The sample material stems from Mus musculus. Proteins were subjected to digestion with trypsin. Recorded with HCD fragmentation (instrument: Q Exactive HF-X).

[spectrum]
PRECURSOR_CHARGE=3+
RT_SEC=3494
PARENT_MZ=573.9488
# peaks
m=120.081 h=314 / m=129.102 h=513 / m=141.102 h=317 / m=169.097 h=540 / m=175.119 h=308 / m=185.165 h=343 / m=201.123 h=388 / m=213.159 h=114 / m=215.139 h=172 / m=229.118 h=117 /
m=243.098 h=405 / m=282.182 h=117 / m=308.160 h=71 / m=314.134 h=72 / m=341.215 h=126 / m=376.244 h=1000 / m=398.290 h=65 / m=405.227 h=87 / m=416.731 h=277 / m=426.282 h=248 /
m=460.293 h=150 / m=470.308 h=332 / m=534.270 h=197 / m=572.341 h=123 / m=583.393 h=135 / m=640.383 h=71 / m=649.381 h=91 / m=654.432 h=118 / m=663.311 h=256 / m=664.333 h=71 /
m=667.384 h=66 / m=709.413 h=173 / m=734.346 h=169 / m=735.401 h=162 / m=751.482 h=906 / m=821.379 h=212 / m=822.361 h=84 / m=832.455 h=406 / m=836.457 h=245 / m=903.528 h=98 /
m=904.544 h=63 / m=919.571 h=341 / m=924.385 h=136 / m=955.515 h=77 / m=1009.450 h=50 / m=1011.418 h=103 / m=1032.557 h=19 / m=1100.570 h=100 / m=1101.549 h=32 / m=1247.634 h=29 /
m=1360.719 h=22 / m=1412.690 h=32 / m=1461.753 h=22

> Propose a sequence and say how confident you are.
{"VRGLPWSCSAEEVMR": "almost certain"}

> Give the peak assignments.
b2-NH3++ at 120.081, y1 at 175.119, y3 at 405.227, b4 at 426.282, y4 at 534.270, y5 at 663.311, b6 at 709.413, y6 at 734.346, y7 at 821.379, y8 at 924.385, y9 at 1011.418
Probable second peptide in the scan: EVPAPALPVVR, 2+, precursor 574.35. Ions: b2 at 229.118, y4 at 470.308, y5 at 583.393, y6 at 654.432, y7 at 751.482, y9 at 919.571